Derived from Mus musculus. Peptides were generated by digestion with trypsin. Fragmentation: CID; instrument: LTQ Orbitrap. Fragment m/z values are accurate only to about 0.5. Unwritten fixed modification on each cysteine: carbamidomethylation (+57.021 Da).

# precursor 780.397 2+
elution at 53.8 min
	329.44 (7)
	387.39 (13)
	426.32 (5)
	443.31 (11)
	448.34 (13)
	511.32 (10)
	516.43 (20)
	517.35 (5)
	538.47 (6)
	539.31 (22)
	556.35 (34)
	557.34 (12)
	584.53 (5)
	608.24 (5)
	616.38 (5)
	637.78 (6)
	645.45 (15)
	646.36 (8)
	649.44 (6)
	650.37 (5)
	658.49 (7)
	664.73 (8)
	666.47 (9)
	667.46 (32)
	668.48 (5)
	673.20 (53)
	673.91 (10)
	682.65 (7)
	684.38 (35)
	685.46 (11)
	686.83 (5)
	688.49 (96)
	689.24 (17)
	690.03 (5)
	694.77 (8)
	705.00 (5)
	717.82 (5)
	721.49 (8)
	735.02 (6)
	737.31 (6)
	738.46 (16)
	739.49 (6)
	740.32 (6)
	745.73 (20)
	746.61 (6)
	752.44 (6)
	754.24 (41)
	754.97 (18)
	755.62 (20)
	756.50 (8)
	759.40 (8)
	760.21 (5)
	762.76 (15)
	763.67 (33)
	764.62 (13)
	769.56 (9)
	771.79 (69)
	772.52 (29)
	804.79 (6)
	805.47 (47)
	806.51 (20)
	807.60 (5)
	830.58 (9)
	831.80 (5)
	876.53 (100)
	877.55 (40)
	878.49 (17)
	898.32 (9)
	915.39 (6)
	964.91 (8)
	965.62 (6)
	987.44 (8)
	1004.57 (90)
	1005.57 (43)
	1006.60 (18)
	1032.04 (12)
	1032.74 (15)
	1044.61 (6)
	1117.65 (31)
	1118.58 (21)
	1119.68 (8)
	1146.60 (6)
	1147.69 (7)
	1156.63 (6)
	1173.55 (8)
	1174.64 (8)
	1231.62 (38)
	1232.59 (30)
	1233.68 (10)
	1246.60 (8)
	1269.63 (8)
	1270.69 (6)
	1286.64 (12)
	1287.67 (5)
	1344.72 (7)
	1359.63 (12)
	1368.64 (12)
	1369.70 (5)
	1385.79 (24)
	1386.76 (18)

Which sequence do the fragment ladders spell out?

Converting the precursor at m/z 780.397 (2+) to neutral mass gives 1558.779 Da.

y series (read from the C-terminus; start 19.018, water plus a proton):
y? 387.39: +368.37 = an open gap
y? 516.43: +129.04 = E
y? 645.45: +129.02 = E
y? 805.47: +160.02 = C(+57.02)
y? 876.53: +71.06 = A
y? 1004.57: +128.04 = K/Q
y? 1117.65: +113.08 = L/I
y? 1231.62: +113.97 = N
y? 1344.72: +113.10 = L/I
From the last y ion to the whole peptide (MH+): 215.07 = a gap (could be K/Q + S, or N + T, in either order)

Reading from the N-terminal end, the b series starts at a proton (1.007):
b? 443.31: +442.30 = an open gap
b? 556.35: +113.04 = L/I
b? 684.38: +128.03 = K/Q
b? 755.62: +71.24 = A
b? 915.39: +159.77 = C(+57.02)
b? 1044.61: +129.22 = E
b? 1173.55: +128.94 = E
b? 1286.64: +113.09 = L/I
b? 1385.79: +99.15 = V
The whole peptide (MH+ - H2O) lies 155.99 above the last b ion, matching R

Putting the steps together: <gap 215.07>LNL(K/Q)ACEELVR. This is not a full sequence. L stands for leucine or isoleucine, which have the same mass.

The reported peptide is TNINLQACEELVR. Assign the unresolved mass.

- TN: calculated 215.091, observed 215.07
Total: 1558.777 Da calculated, 1558.779 Da from the precursor.

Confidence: secure, 99%
Interpreted peaks:
mz,ion
387.39,y3
426.32,b4-NH3
443.31,b4
516.43,y4
517.35,y4 isotope
538.47,b5-H2O
539.31,b5-NH3
556.35,b5
557.34,b5 isotope
616.38,y10^2
645.45,y5
646.36,y5 isotope
666.47,b6-H2O
667.46,b6-NH3
668.48,b6-NH3 isotope
673.20,y11^2
684.38,b6
685.46,b6 isotope
738.46,b7-NH3
739.49,b7-NH3 isotope
755.62,b7
756.50,b7 isotope
771.79,prec-H2O^2
805.47,y6
806.51,y6 isotope
876.53,y7
877.55,y7 isotope
915.39,b8
987.44,y8-NH3
1004.57,y8
1005.57,y8 isotope
1044.61,b9
1117.65,y9
1118.58,y9 isotope
1156.63,b10-NH3
1173.55,b10
1231.62,y10
1232.59,y10 isotope
1269.63,b11-NH3
1270.69,b11-NH3 isotope
1286.64,b11
1287.67,b11 isotope
1344.72,y11
1368.64,b12-NH3
1369.70,b12-NH3 isotope
1385.79,b12
1386.76,b12 isotope